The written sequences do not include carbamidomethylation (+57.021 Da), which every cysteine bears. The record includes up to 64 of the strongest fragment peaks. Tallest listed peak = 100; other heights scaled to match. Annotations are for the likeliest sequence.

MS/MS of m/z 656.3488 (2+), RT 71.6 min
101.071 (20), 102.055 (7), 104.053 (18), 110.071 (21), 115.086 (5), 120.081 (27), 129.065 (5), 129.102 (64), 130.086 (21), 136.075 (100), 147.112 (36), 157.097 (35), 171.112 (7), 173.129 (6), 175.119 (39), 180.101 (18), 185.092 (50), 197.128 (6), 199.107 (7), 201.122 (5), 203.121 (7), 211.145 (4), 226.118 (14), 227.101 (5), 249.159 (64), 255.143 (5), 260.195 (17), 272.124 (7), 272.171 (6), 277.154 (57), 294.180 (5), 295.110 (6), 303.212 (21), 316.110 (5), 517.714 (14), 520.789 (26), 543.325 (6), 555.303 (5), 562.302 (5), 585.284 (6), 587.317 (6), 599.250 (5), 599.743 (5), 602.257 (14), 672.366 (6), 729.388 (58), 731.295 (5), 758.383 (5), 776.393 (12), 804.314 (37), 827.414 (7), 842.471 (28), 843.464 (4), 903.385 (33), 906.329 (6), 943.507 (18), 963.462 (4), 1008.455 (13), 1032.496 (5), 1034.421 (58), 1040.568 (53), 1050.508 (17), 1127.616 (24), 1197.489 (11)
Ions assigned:
175.119 → y1+
272.171 → y2+
543.325 → y5+
672.366 → y6+
729.388 → y7+
842.471 → y8+
1040.568 → y10+
520.789 → y10++
185.092 → b2+
272.124 → b3+
255.143 → y2-NH3+
555.303 → y11-H2O++
157.097 → a2+
585.284 → internal PTLGES
102.055 → E immonium
Rank 1: SPSPTLGESLAPR, probability 99%
Elemental formula: C56H94N16O20
Theoretical neutral mass: 1310.6830 Da
Precursor error: +0.0 ppm
Matched intensity: 28%
Cleavages seen: 8 of 12
From protein: Pleckstrin homology-like domain family B member 1 (Phldb1, Q6PDH0)
Location: 520-532
Residues the ladder does not order: S1-P2, P4-T5, S9-A11

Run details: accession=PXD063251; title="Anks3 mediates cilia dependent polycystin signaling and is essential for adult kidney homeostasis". This one is from Mus musculus. Recorded for this sample: strain: Pkd1 flox/flox; Pax8rtTA; TetOCre; material: primary kidney cell culture; extract: anti-Anks3 immunoprecipitate, 75 kDa gel band. Protease: trypsin. The experiment used Q Exactive Plus as its mass spectrometer.